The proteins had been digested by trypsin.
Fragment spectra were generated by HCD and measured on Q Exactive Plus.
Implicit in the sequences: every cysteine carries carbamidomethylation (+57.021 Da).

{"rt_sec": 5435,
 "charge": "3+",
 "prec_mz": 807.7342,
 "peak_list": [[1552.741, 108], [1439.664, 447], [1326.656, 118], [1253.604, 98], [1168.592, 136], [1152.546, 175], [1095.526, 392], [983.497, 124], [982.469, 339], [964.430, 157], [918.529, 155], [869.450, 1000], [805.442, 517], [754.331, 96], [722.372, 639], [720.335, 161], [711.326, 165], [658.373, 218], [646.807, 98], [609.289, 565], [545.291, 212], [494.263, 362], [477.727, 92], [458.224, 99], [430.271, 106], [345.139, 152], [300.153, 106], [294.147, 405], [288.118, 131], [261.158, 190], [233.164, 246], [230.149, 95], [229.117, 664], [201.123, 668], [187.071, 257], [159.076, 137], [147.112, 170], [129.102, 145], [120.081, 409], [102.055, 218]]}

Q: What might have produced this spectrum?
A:
* VEESGEHTILGTGEIFLDSIM(+15.99)K [99%]

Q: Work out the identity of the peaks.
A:
mz,ion
147.112,y(1)+
294.147,y(2)+
494.263,y(4)+
609.289,y(5)+
722.372,y(6)+
1168.592,y(10)+
1326.656,y(12)+
229.117,b(2)+
1095.526,b(10)+
1152.546,b(11)+
1253.604,b(12)+
1439.664,b(14)+
720.335,b(14)++
1552.741,b(15)+
129.102,y(1)-H2O+
230.149,y(2)-CH4SO+
545.291,y(5)-CH4SO+
658.373,y(6)-CH4SO+
805.442,y(7)-CH4SO+
918.529,y(8)-CH4SO+
964.430,b(9)-H2O+
646.807,b(13)-H2O++
711.326,b(14)-H2O++
201.123,a(2)+
159.076,int GT
187.071,int GE
233.164,int IF-CO
261.158,int IF
288.118,int TGE
300.153,int GEI
345.139,int GTGE
102.055,immonium E
120.081,immonium F

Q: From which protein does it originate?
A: SNU114 homolog (MARPO_0008s0107, A0A2R6XMT2), residues 639 to 660.

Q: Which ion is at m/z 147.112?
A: m/z 147.112 corresponds to y(1)+, i.e. the last residue (K), charge 1+.

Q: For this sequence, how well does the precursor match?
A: The mass error is +1.1 ppm, as the calculated m/z is 807.7333.